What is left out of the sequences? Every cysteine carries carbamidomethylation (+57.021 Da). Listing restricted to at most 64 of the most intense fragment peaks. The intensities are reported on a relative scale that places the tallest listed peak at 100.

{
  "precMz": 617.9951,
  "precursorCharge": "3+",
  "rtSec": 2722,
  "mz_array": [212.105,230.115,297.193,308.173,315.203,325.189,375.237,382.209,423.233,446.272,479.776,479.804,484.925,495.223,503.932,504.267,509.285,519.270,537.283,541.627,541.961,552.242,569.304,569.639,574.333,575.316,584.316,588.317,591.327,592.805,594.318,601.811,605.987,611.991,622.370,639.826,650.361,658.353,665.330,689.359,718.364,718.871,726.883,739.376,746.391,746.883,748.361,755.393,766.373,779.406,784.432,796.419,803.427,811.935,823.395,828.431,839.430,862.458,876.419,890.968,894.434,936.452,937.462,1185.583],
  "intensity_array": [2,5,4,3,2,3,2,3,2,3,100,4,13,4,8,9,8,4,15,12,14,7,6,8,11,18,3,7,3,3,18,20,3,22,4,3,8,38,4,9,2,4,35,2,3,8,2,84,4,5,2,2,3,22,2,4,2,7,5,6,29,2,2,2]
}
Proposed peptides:
* AGTLGHLEDLRDQALS(+27.99)K (confidence 0.85)
* something unlisted (confidence 0.15)
Share of listed intensity explained: 83%
Residues whose order the peaks leave open: L15-K17
Peak labels:
- 212.11: b3-H2O+
- 230.12: b3+
- 308.17: int(LGH)
- 325.19: b4-H2O+
- 382.21: b5-H2O+
- 423.23: y7++
- 446.27: y4+
- 479.78: y8++
- 495.22: int(HLED)
- 504.27: b10++
- 509.29: a6+
- 519.27: b6-H2O+
- 537.28: b6+
- 541.63: y14+++
- 541.96: y14+++ isotope
- 574.33: y5+
- 592.81: y10-H2O++
- 594.32: y16+++
- 601.81: y10++
- 611.99: parent-H2O+++
- 622.37: a7+
- 639.83: b12++
- 650.36: b7+
- 658.35: y11++
- 689.36: y6+
- 718.36: y12-NH3++
- 726.88: y12++
- 739.38: b14++
- 746.39: y13-H2O++
- 746.88: y13-NH3++
- 755.39: y13++
- 779.41: b8+
- 803.43: y14-NH3++
- 811.94: y14++
- 828.43: y7-NH3+
- 862.46: y15++
- 876.42: b9-H2O+
- 890.97: y16++
- 894.43: b9+
- 1185.58: y10-NH3+

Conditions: The sample was prepared from Adineta vaga. Experimental condition: material: whole animal soluble protein extract. Protease for the digest: trypsin. Instrument | timsTOF Pro.